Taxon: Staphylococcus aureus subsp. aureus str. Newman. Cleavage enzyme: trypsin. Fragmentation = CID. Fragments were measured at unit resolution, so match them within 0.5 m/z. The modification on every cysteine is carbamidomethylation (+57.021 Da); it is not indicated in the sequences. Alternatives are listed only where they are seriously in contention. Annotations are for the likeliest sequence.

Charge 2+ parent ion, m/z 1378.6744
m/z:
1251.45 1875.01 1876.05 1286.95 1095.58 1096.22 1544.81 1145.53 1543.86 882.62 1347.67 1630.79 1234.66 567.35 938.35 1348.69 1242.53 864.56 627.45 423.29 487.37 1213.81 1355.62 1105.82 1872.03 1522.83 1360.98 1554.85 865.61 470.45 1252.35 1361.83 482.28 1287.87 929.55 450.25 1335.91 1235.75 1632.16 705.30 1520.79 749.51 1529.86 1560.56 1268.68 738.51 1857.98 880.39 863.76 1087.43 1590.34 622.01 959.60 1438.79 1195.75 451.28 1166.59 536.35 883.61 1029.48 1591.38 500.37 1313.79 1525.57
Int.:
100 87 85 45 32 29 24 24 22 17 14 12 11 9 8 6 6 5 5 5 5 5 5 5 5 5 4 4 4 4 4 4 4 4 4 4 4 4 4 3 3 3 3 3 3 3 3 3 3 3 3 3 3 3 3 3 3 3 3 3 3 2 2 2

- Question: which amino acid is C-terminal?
  Lysine (K)

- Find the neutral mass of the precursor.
  2755.334 Da. Working: subtract the proton mass 1.00728 from the m/z, then multiply by 2.

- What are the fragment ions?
  y4 at 487.37; y6 +MM at 749.51; y10 at 1234.66; y11 +L at 1347.67; y13 +PV at 1543.86; y14 +S at 1630.79; y16 +PF at 1875.01; y19 2+ +PSM at 1095.58; y20 2+ +V at 1145.53; y22 2+ +PD at 1251.45; y23 2+ +A at 1286.95; b6 at 567.35; b9 +PSM at 882.62; b12 +PFS at 1213.81; b15 +PVL at 1522.83; y4-NH3 at 470.45; y16-NH3 at 1857.98; b5-H2O at 450.25; b9-H2O at 864.56; b12-H2O at 1195.75; b9 isotope at 883.61; y10 isotope at 1235.75; y11 isotope at 1348.69; y13 isotope at 1544.81; y16 isotope at 1876.05

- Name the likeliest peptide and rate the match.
  LAAPDVPSMPFSPVLENEIMMNPEK (99%)